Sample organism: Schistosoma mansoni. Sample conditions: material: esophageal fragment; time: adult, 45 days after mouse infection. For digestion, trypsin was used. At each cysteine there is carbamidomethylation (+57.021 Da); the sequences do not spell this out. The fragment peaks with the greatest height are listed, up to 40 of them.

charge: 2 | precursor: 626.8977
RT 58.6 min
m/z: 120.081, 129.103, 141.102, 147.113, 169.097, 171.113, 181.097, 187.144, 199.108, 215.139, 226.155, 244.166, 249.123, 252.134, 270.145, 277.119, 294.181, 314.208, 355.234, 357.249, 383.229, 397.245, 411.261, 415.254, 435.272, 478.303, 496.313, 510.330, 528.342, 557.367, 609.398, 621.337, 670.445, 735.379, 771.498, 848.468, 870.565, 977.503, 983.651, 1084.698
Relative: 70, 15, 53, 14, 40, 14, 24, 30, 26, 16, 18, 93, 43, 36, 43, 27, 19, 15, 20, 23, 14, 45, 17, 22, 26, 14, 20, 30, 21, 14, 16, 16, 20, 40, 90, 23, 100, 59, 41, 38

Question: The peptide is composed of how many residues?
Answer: Peptide length = 12 residues.

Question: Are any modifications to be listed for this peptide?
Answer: No modifications to list.

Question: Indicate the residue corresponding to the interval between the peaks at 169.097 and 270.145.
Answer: The spacing comes out at 101.048. That corresponds to threonine (T), residue mass 101.048.

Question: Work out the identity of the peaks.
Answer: 147.113 (y1), 244.166 (y2), 357.249 (y3), 557.367 (y5), 670.445 (y6), 771.498 (y7), 870.565 (y8), 983.651 (y9), 1084.698 (y10), 169.097 (b2), 270.145 (b3), 383.229 (b4), 129.103 (y1-H2O), 226.155 (y2-H2O), 252.134 (b3-H2O), 141.102 (a2), 355.234 (a4), 171.113 (int(PT-CO)), 181.097 (int(PT-H2O)), 187.144 (int(TI-CO)), 199.108 (int(PT)), 215.139 (int(TI)), 314.208 (int(TIV)), 411.261 (int(PTIV)), 415.254 (int(TIVT))

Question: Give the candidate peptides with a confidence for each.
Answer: APTIVTLTVLPK
How sure: firm
Apparently also in the isolation window: FEELNADLFR (2+), giving 277.119 (b2), 435.272 (y3), 621.337 (y5), 735.379 (y6), 848.468 (y7), 977.503 (y8)